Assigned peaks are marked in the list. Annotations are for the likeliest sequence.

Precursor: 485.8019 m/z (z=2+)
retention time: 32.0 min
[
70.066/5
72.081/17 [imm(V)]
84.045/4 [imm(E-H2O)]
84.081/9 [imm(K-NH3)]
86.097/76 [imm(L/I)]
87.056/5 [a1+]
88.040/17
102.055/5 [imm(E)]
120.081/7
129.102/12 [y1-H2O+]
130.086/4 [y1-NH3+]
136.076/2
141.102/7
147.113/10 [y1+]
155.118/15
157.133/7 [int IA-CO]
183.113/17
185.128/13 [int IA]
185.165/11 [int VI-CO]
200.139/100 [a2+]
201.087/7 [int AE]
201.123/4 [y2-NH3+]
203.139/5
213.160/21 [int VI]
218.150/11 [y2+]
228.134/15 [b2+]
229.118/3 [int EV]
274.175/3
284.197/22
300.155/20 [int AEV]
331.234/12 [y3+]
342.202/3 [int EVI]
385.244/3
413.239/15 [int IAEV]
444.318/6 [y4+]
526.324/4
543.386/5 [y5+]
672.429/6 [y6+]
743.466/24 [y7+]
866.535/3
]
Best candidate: NIAEVIIAK
Confidence: very strong, 99%
Also possible: none in contention
Mods: none | Formula: C44H79N11O13 | Matched intensity: 79% | Backbone bonds with an ion: 7 of 8 | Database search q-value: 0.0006 | Protein: Replicative DNA helicase (Cthe_2256, A3DHM9) | Protein positions: 409-417 | Organism: Acetivibrio thermocellus | Observed mass: 969.589 Da | Residues the ladder does not order: N1-I2

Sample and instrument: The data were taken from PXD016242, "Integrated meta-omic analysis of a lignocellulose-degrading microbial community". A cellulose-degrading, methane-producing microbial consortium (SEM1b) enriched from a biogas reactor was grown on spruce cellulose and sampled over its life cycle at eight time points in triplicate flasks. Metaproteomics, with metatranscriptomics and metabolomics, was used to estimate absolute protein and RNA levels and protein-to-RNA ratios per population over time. Recorded for this sample: organism: SEM1b microbial consortium (Ruminiclostridium thermocellum, Coprothermobacter proteolyticus, Methanothermobacter thermautotrophicus and others); material: cells from culture; medium: spruce cellulose medium; time: 23 h. The digesting enzyme was trypsin. Instrument: Q Exactive, HCD.